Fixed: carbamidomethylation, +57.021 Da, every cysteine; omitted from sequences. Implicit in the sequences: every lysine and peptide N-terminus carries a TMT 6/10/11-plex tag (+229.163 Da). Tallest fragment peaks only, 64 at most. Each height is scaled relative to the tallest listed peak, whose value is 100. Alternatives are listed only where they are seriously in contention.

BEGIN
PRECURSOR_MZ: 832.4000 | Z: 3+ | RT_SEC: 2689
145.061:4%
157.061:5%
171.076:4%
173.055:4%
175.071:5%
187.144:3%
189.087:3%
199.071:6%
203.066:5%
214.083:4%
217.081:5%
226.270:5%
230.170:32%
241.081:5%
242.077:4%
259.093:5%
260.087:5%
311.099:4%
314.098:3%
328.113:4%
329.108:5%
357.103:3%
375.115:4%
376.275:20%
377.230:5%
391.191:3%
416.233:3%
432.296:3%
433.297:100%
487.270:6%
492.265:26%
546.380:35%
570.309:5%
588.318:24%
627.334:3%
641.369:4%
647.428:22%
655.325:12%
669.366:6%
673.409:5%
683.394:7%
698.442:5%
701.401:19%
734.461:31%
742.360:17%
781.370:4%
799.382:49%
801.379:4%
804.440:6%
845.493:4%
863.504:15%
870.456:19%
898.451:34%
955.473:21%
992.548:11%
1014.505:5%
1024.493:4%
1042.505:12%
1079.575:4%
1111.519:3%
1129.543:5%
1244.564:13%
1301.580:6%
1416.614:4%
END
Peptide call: FDYSGVGSSDGN(+0.98)SEESTLGK (prob. 0.95)
Chemical formula: C100[13C]8H165N23[15N]2O42; Mass error: +1.1 ppm; Explained intensity: 81%; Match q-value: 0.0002; Protein: Palmitoyl-protein thioesterase ABHD10, mitochondrial (ABHD10, Q9NUJ1); Protein's organism: Homo sapiens; Neutral mass: 2494.178 Da; Order not shown by the fragments: F1-D2
Identified fragments:
* 376.275 = y(1)
* 433.297 = y(2)
* 546.380 = y(3)
* 647.428 = y(4)
* 734.461 = y(5)
* 863.504 = y(6)
* 992.548 = y(7)
* 1079.575 = y(8)
* 492.265 = b(2)
* 655.325 = b(3)
* 742.360 = b(4)
* 799.382 = b(5)
* 898.451 = b(6)
* 955.473 = b(7)
* 1042.505 = b(8)
* 1129.543 = b(9)
* 1244.564 = b(10)
* 1301.580 = b(11)
* 1416.614 = b(12)
* 845.493 = y(6)-H2O
* 781.370 = b(5)-H2O
* 1024.493 = b(8)-H2O
* 1111.519 = b(9)-H2O
* 627.334 = a(3)
* 870.456 = a(6)
* 1014.505 = a(8)
* 145.061 = internal SG
* 157.061 = internal SS-H2O
* 171.076 = internal ST-H2O
* 173.055 = internal DG
* 175.071 = internal SS
* 189.087 = internal ST
* 199.071 = internal SE-H2O
* 203.066 = internal SD
* 217.081 = internal SE
* 241.081 = internal EE-H2O
* 242.077 = internal SDG-H2O
* 259.093 = internal EE
* 260.087 = internal SDG
* 375.115 = internal SDGN(+0.98)
* 230.170 = tag ion

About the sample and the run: Sample from Homo sapiens. The sample: strain: SaOS-2; material: osteosarcoma cells; tmt mix: MST4 overexpression and empty vector control, three replicates each. Enzyme: trypsin. Mass spectrometer Orbitrap Fusion, fragmentation HCD.